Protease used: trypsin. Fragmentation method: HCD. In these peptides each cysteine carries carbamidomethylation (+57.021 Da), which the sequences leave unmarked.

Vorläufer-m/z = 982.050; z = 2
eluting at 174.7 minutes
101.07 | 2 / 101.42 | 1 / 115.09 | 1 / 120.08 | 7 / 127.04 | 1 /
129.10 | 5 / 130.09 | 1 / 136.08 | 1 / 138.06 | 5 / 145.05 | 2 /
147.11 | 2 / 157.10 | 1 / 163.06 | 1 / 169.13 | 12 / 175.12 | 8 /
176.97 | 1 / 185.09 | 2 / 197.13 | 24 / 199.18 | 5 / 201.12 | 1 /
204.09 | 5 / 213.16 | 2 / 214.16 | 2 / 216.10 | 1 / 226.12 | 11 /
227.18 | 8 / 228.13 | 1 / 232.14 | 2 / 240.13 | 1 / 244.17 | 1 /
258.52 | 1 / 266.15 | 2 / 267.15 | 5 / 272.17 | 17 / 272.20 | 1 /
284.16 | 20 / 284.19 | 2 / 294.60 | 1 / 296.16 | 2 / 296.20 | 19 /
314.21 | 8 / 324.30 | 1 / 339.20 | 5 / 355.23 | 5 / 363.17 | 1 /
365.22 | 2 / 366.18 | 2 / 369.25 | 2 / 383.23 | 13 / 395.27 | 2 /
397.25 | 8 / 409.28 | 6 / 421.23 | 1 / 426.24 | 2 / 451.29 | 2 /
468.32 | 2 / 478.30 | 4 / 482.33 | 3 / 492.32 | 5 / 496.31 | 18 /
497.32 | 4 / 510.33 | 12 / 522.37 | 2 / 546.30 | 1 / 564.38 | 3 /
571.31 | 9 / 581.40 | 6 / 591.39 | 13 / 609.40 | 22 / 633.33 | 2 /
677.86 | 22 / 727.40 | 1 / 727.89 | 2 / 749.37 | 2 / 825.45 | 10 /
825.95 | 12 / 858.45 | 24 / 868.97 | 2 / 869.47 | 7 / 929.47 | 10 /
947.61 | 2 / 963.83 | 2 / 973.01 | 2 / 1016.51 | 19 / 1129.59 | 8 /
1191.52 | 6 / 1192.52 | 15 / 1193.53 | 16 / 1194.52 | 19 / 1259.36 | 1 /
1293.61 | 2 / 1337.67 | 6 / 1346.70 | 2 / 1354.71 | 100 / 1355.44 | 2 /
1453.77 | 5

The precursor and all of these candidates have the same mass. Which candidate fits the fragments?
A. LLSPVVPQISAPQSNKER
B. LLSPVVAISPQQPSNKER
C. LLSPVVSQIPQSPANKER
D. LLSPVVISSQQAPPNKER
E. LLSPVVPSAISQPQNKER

Option A: LLSPVVPQISAPQSNKER.

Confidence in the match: 99%
Assignments: y1 = 175.12 | y4 = 546.30 | y5 = 633.33 | y7 = 858.45 | y8 = 929.47 | y9 = 1016.51 | y10 = 1129.59 | y12 = 1354.71 | y12^2+ = 677.86 | y13 = 1453.77 | y13^2+ = 727.40 | y15^2+ = 825.45 | y16^2+ = 868.97 | b2 = 227.18 | b3 = 314.21 | b5 = 510.33 | b6 = 609.40 | y12-17 = 1337.67 | b3-18 = 296.20 | b5-18 = 492.32 | b6-18 = 591.39 | a2 = 199.18 | a5 = 482.33 | a6 = 581.40 | SP-28 internal = 157.10 | PV-28 internal = 169.13 | SP internal = 185.09 | PV internal = 197.13 | LS internal = 201.12 | QS internal = 216.10 | PQ internal = 226.12 | SPV-18 internal = 266.15 | SPV internal = 284.16 | PQI internal = 339.20 | SPVV internal = 383.23 | LSPV internal = 397.25 | PQIS internal = 426.24 | immonium Q = 101.07 | y15^2+ isotope = 825.95